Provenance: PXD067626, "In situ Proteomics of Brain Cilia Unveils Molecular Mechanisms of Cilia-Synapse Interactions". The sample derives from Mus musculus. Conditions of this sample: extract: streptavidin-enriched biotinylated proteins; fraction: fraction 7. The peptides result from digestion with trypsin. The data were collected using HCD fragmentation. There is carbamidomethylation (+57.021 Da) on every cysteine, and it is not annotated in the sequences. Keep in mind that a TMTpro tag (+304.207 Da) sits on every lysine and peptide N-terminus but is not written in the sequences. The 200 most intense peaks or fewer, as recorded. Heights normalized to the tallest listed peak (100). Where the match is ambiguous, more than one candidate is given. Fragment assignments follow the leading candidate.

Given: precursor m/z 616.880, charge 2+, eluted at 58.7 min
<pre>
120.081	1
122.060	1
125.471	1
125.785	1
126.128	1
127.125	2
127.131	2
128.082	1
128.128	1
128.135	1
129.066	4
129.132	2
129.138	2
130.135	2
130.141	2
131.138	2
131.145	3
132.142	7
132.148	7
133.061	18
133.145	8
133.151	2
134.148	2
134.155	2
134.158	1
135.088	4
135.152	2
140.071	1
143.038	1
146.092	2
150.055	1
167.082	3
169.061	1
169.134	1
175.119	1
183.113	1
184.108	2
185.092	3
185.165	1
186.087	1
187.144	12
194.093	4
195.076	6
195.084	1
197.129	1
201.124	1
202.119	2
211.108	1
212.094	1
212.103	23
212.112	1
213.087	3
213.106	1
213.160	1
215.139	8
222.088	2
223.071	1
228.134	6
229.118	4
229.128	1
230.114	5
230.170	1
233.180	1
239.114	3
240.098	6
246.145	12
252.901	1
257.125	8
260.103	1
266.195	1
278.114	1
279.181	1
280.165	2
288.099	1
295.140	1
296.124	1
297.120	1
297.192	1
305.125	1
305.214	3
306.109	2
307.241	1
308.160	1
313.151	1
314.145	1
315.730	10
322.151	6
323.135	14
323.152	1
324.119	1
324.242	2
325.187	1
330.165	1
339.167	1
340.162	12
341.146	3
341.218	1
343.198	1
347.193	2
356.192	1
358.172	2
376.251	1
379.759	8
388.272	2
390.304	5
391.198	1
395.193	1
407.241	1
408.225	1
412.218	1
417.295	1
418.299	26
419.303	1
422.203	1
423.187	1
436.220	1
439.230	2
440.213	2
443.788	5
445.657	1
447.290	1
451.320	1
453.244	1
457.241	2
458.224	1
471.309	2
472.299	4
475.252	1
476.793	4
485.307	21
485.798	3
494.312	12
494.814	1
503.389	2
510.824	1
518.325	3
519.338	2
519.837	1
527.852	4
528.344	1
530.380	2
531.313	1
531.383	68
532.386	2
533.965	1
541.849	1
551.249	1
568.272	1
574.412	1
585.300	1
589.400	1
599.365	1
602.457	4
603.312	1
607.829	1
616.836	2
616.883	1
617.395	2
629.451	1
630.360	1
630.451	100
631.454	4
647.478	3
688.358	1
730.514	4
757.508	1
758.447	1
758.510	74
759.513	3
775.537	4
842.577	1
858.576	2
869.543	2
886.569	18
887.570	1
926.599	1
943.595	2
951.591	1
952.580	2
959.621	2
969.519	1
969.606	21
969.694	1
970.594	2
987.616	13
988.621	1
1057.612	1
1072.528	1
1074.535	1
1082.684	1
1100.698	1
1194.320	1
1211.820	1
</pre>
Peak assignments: 246.145 (y2); 347.193 (y3); 475.252 (y4); 603.312 (y5); 418.299 (b1); 531.383 (b2); 630.451 (b3); 758.510 (b4); 886.569 (b5); 987.616 (b6); 1100.698 (b7); 228.134 (y2-H2O); 229.118 (y2-NH3); 330.165 (y3-NH3); 457.241 (y4-H2O); 458.224 (y4-NH3); 585.300 (y5-H2O); 869.543 (b5-NH3); 969.606 (b6-H2O); 970.594 (b6-NH3); 1082.684 (b7-H2O); 390.304 (a1); 503.389 (a2); 602.457 (a3); 730.514 (a4); 858.576 (a5); 959.621 (a6); 616.883 (precursor++); 185.165 (LV-CO internal); 187.144 (TL-CO internal); 197.129 (TL-H2O internal); 202.119 (QT-CO internal); 212.103 (QT-H2O internal); 213.160 (LV internal); 215.139 (TL internal); 229.128 (QQ-CO internal); 230.114 (QT internal); 257.125 (QQ internal); 325.187 (QTL-H2O internal); 340.162 (QQT-H2O internal); 341.218 (LVQ internal); 343.198 (QTL internal); 356.192 (VQQ internal); 358.172 (QQT internal); 305.214 (whole tag); 126.128 (reporter); 127.125 (reporter); 127.131 (reporter); 128.128 (reporter); 128.135 (reporter); 129.132 (reporter); 129.138 (reporter); 130.135 (reporter); 130.141 (reporter); 131.138 (reporter); 131.145 (reporter); 132.142 (reporter); 132.148 (reporter); 133.145 (reporter); 133.151 (reporter); 134.148 (reporter); 134.155 (reporter); 134.158 (reporter); 135.152 (reporter); 213.106 (QT-H2O internal iso1); 419.303 (b1 iso1); 532.386 (b2 iso1); 631.454 (b3 iso1); 759.513 (b4 iso1); 887.570 (b5 iso1); 988.621 (b6 iso1)
Sequence: ILVQQTLN (near certain, 99%)
Formula: C49[13C]7H98N12[15N]2O16
Monoisotopic mass: 1231.7461 Da
From protein: Cytoskeleton-associated protein 5 (Ckap5, A2AGT5)
Location: 915-922
Observed mass: 1231.745 Da
Peptide ends: one end was not made by the enzyme
Residues whose order the peaks leave open: none